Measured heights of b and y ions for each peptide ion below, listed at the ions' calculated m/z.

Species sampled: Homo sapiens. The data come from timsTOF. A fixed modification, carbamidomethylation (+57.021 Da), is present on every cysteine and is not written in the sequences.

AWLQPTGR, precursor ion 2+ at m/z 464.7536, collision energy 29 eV
430.241 [100] (y4)
258.124 [82] (b2)
333.188 [78] (y3)
671.383 [59] (y6)
558.299 [58] (y5)

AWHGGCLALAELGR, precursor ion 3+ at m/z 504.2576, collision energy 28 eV
545.304 [100] (y5)
658.388 [53] (y6)
345.224 [48] (y3)
474.267 [41] (y4)
853.377 [32] (b8)
669.256 [29] (b6)
335.132 [27] (b6^2)
729.425 [22] (y7)
395.183 [21] (b3)
509.226 [18] (b5)
782.340 [18] (b7)
966.461 [9] (b9)
391.674 [7] (b7^2)

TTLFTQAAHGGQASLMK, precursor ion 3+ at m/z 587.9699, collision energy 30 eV
780.404 [100] (y15^2)
650.327 [99] (y13^2)
599.804 [81] (y12^2)
734.387 [77] (y7)
723.862 [75] (y14^2)
500.256 [66] (y10^2)
808.398 [58] (b16^2)
791.408 [40] (y8)

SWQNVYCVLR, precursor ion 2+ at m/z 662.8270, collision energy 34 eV
710.365 [100] (y5)
516.220 [83] (b4)
923.477 [73] (y7)
809.434 [69] (y6)
402.177 [63] (b3)
387.271 [59] (y3)
1051.535 [37] (y8)

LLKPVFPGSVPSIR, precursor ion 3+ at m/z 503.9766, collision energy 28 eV
472.288 [100] (y4)
571.356 [28] (y5)
715.410 [27] (y7)
658.388 [24] (y6)
375.235 [22] (y3)
812.462 [15] (y8)
698.460 [12] (b6)

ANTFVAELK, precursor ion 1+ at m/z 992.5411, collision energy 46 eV
434.203 [100] (b4)
460.277 [96] (y4)
287.135 [82] (b3)
921.504 [79] (y8)
260.197 [76] (y2)
604.309 [75] (b6)
733.352 [64] (b7)
533.272 [40] (b5)
389.239 [24] (y3)
846.436 [12] (b8)
559.345 [11] (y5)

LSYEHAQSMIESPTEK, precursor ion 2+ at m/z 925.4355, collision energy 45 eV
561.288 [100] (y5)
1149.546 [95] (y10)
916.416 [89] (b8)
803.415 [76] (y7)
701.325 [70] (b6)
474.256 [69] (y4)
276.155 [65] (y2)
1703.758 [45] (b15)
630.288 [44] (b5)
690.330 [43] (y6)
1220.583 [32] (y11)
1376.615 [24] (b12)
1021.487 [10] (y9)

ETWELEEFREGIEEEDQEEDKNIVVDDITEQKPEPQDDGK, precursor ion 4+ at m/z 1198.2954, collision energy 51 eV
956.960 [100] (y17^2)
659.299 [58] (y6)
659.304 [44] (b5)
1013.490 [34] (y9)
885.395 [32] (y8)
1064.457 [21] (b8)

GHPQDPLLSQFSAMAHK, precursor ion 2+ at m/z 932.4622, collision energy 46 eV
284.172 [100] (y2)
557.286 [79] (y5)
535.226 [54] (b5)
791.387 [52] (y7)
745.363 [36] (b7)
1006.477 [31] (y9)
919.445 [20] (y8)